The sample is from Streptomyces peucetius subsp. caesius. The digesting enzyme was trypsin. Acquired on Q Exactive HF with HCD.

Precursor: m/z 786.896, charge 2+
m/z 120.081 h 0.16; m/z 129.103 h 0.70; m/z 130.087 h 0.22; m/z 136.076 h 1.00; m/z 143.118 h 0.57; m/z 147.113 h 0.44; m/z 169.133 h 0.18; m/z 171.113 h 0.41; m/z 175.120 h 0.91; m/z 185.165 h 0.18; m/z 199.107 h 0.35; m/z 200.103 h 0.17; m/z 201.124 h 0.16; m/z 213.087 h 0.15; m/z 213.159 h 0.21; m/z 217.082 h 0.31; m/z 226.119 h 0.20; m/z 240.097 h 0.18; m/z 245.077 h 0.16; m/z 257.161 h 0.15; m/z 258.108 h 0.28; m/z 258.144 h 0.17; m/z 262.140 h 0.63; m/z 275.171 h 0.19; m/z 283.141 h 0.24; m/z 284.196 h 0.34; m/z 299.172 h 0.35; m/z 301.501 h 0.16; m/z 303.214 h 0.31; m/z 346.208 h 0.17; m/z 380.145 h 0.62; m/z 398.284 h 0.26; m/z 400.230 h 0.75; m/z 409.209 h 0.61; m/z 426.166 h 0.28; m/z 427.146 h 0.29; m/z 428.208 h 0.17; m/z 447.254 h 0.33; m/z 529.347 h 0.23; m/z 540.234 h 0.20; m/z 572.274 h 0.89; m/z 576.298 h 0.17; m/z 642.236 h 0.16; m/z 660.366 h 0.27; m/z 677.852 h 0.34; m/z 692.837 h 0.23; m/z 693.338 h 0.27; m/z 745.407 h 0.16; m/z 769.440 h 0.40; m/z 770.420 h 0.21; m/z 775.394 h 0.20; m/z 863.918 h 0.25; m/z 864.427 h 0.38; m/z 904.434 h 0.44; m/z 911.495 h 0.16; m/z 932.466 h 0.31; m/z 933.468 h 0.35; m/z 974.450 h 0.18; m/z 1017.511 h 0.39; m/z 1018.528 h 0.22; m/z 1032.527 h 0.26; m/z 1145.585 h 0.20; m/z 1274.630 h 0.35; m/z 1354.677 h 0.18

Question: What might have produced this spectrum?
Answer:
1) AVQEQLEDELDRK: secure, 99%

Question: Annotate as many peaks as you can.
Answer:
- 400.230: y3-H2O
- 129.103: y1-H2O
- 143.118: a2
- 147.113: y1
- 904.434: y7
- 171.113: b2
- 1017.511: y8
- 1274.630: y10
- 299.172: b3
- 303.214: y2
- 693.338: y11-NH3++
- 660.366: y5
- 692.837: y11-H2O++
- 130.087: y1-NH3
- 1145.585: y9
- 775.394: y6
- 428.208: b4

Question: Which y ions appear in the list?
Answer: y1, y2, y5, y6, y7, y8, y9 and y10.

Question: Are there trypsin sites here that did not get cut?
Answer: 1 skipped, after R12.

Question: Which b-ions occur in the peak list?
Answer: b2, b3 and b4.

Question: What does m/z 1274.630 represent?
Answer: The ion at m/z 1274.630 is y10, corresponding to the last 10 residues (EQLEDELDRK), charge 1+.